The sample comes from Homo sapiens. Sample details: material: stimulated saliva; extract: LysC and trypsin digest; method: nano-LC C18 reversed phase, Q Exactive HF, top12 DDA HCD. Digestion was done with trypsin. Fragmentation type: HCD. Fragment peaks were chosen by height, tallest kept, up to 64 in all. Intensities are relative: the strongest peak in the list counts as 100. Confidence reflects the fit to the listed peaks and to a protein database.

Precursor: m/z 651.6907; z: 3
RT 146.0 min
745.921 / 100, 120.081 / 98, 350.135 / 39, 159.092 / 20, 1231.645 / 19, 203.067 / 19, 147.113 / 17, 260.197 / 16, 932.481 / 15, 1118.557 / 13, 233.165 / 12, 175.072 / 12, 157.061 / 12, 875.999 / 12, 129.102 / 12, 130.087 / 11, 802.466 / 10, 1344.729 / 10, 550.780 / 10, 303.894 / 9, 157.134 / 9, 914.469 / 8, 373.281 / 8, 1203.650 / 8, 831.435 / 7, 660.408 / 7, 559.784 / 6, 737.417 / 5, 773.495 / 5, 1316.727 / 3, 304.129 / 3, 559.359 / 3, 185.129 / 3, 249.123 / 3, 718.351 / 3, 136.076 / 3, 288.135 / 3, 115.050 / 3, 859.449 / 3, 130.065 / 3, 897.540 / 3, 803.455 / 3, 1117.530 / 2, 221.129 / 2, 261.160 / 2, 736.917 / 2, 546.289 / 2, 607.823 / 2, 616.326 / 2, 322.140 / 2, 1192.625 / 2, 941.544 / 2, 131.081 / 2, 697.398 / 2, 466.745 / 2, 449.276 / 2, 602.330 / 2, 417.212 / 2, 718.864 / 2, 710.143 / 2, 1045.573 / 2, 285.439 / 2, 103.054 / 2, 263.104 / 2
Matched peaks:
y1+ +K	147.113
y2+ +L	260.197
y3+ +L	373.281
y4+ +W	559.359
y5+ +T	660.408
y6+ +L	773.495
y11++	697.398
y12++ +P	745.921
y13++ +I	802.466
y14++ +F	875.999
b2+ +SD	203.067
b3+ +F	350.135
y1-H2O+	129.102
y1-NH3+	130.087
y12-H2O++	736.917
a2+	175.072
a3+	322.140
internal FI-CO	233.165
internal FI	261.160
internal DF	263.104
internal TW	288.135
internal PYRDSV	718.351
imm F	120.081
imm Y	136.076
imm W	159.092
Likeliest peptide: SDFIPYRDSVLTWLLK (0.99)
Chemical formula: C93H141N21O25; Protein match: Kinesin-like protein KIF1C (KIF1C, O43896); Protein positions: 295-310; Species: Homo sapiens; Observed mass: 1952.050 Da